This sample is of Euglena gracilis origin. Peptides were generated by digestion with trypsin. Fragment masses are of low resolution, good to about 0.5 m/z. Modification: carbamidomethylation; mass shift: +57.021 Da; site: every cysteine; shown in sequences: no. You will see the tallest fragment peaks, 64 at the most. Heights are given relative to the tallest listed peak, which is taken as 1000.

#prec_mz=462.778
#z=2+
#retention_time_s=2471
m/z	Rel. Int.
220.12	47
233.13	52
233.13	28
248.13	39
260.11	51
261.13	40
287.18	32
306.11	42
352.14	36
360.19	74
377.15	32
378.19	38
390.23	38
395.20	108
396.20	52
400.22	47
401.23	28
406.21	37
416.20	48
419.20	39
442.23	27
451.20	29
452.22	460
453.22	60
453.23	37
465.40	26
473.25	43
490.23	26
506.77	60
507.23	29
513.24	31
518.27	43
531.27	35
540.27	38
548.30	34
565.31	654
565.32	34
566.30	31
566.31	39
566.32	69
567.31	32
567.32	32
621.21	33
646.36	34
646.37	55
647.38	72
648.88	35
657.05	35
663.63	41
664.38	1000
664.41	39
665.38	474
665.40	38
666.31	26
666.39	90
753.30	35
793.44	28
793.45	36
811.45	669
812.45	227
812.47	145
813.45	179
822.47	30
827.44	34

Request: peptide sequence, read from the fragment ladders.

Neutral precursor mass: 923.541 Da, from m/z 462.778 at charge 2+.

From a start of water plus a proton (19.018), the y ions read from the C-terminal end:
y2 248.13: +229.11 = possibly D + N, or K/Q + T (order not shown)
y3 395.20: +147.07 = F
y4 452.22: +57.02 = G
y5 565.31: +113.09 = L/I
y6 664.38: +99.07 = V
y7 811.45: +147.07 = F
Spacing between the final y ion and MH+: 113.10 = L/I

b ions read from the N-terminal end; the starting point is a proton (1.007):
b(n) 360.19: +359.18 = a stretch of undetermined residues
b(n) 473.25: +113.06 = L/I

Combined: LFVLGF{229.11}. These steps give only the mass of each gap. I and L are not distinguished.

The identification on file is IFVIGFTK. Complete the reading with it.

229.11 Da is TK, whose residues add up to 229.143.
Total: 923.548 Da calculated, 923.541 Da from the precursor.

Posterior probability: 99%
Peak assignments:
m/z 248.13: y2
m/z 395.20: y3
m/z 452.22: y4
m/z 565.31: y5
m/z 664.38: y6
m/z 811.45: y7
m/z 360.19: b3
m/z 473.25: b4
m/z 377.15: y3-18
m/z 378.19: y3-17
m/z 548.30: y5-17
m/z 646.37: y6-18
m/z 647.38: y6-17
m/z 793.45: y7-18
m/z 233.13: a2
m/z 453.22: y4+i
m/z 812.45: y7+i